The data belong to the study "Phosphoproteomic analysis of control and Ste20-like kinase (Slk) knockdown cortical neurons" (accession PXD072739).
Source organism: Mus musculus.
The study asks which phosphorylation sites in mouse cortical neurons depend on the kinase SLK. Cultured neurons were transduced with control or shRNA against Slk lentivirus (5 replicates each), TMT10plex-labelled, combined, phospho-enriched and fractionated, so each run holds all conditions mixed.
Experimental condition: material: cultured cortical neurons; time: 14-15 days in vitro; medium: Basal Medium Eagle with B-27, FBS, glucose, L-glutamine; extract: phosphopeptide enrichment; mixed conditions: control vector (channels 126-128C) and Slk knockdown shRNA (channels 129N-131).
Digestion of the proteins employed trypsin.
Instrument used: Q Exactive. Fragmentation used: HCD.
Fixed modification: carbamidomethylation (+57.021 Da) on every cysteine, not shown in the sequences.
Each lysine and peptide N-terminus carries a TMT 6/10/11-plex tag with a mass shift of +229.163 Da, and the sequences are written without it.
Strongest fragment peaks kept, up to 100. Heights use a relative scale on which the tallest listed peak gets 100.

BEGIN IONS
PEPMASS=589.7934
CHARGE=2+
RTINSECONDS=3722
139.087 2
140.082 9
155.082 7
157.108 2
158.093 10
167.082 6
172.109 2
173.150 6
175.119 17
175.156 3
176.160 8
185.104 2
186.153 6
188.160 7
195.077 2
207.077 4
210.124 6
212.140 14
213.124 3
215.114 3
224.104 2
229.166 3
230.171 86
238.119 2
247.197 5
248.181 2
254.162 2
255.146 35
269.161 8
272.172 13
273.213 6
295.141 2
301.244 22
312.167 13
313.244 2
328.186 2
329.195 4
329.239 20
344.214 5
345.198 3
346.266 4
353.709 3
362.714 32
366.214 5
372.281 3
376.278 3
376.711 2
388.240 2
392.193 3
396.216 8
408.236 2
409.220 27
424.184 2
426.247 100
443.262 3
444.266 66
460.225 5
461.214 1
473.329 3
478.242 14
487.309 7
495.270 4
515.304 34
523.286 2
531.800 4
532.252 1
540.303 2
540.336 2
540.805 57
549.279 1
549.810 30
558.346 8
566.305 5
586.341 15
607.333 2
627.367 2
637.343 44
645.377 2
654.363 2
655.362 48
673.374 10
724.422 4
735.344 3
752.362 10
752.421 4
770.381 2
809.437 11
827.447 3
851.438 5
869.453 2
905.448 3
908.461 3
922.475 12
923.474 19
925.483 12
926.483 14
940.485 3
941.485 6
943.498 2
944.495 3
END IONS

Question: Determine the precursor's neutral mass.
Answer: It is 1177.572 Da, since (m/z − 1.00728) × 2 gives that value.

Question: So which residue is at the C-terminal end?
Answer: R (arginine).

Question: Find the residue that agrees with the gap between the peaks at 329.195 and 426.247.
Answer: The difference is 97.052, which corresponds to proline (P), residue mass 97.053.

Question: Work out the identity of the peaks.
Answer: 175.119 (y1), 272.172 (y2), 329.195 (y3), 426.247 (y4), 329.239 (b1), 444.266 (b2), 515.304 (b3), 586.341 (b4), 157.108 (y1-H2O), 158.093 (y1-NH3), 254.162 (y2-H2O), 255.146 (y2-NH3), 312.167 (y3-NH3), 408.236 (y4-H2O), 409.220 (y4-NH3), 495.270 (y5-H3PO4), 566.305 (y6-H3PO4), 637.343 (y7-H3PO4), 655.362 (b5-H3PO4), 752.421 (b6-H3PO4), 809.437 (b7-H3PO4), 301.244 (a1), 487.309 (a3), 558.346 (a4), 540.805 (precursor-H3PO4++), 155.082 (internal PG), 230.171 (whole tag)

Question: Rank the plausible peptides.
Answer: VDAAS(ph)PGPR (prob. 99%)